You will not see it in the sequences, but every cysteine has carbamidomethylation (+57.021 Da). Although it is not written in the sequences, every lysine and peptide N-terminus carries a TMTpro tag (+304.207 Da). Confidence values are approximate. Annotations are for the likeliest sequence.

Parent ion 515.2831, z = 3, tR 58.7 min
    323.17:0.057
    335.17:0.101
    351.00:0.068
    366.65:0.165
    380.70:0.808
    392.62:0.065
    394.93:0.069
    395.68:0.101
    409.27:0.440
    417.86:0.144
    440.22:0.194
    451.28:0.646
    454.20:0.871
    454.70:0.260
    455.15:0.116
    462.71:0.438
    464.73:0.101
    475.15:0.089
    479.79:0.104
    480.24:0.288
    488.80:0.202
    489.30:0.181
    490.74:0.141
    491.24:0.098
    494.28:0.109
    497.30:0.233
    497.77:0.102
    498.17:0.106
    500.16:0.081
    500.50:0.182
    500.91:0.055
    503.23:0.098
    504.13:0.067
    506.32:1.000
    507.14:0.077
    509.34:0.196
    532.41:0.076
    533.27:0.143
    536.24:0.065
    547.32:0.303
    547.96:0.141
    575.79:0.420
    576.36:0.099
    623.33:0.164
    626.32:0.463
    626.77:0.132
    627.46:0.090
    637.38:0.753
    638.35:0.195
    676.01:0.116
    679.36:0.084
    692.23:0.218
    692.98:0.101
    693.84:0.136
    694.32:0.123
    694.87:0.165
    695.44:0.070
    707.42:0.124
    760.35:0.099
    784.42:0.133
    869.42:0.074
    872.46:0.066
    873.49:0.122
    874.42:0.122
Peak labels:
y1	451.28
y2	637.38
y3	784.42
b3	623.33
b4	760.35
b4 2+	380.70
b5 2+	454.20
b6 2+	547.32
y2 iso1	638.35
Call: SACHFWK - 0.99
Mods: only the fixed ones | Chemical formula: C59[13C]14H108N14[15N]4O16S | Precursor error: +0.8 ppm | Matched intensity: 31% | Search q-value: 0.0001

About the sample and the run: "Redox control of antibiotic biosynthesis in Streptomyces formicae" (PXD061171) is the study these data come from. In terms of species, the sample is from Streptomyces formicae. Recorded for this sample: material: whole-cell biomass; medium: SFM agar; time: 5 days growth. Protease used: trypsin. Note that the data were acquired on Orbitrap Eclipse with CID fragmentation. Low-resolution MS/MS; allow 0.5 m/z on fragment masses.